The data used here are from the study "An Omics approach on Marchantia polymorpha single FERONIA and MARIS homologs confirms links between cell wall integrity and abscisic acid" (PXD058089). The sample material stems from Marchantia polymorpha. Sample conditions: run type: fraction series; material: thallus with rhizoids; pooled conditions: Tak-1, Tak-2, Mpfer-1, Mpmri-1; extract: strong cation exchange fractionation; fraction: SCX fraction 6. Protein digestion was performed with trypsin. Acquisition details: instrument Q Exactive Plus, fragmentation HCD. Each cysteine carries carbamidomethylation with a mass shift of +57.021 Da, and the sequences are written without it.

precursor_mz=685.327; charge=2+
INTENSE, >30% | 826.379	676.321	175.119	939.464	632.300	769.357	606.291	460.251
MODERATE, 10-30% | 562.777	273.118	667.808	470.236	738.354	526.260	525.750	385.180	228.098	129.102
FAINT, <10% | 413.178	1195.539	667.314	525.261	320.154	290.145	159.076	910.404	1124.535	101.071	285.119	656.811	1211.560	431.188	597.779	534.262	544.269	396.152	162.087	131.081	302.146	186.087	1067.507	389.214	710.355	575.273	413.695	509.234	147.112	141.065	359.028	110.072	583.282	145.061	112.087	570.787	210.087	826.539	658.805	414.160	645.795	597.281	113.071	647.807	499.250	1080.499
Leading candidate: GTSGQLGHGDAVDR (confidence 0.99)
Modified residues: none
Elemental formula: C54H88N20O22
Matched intensity: 88%
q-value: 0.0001
Organism: Marchantia polymorpha
Observed mass: 1368.639 Da
Assignments: Imm-Q 101.071 | Imm-H 110.072 | Imm-R-NH3 112.087 | a2 131.081 | b2-H2O 141.065 | internal SG 145.061 | b2 159.076 | y1 175.119 | internal GQ 186.087 | b3-H2O 228.098 | y2-NH3 273.118 | b4-H2O 285.119 | y2 290.145 | y7(2+) 385.180 | y3 389.214 | b5-H2O 413.178 | y8(2+) 413.695 | b5-NH3 414.160 | b5 431.188 | y4 460.251 | y9(2+) 470.236 | y10-H2O(2+) 525.261 | y10-NH3(2+) 525.750 | b6-H2O 526.260 | y10(2+) 534.262 | b6 544.269 | y11(2+) 562.777 | y5 575.273 | b7-H2O 583.282 | y12-H2O(2+) 597.281 | y12-NH3(2+) 597.779 | y12(2+) 606.291 | y6 632.300 | y13-H2O(2+) 647.807 | y13(2+) 656.811 | p-H2O(2+) 676.321 | a8 710.355 | b8 738.354 | y7 769.357 | y8 826.379 | b10 910.404 | y9 939.464 | y10 1067.507 | b12 1080.499 | y11 1124.535 | b13 1195.539 | y12 1211.560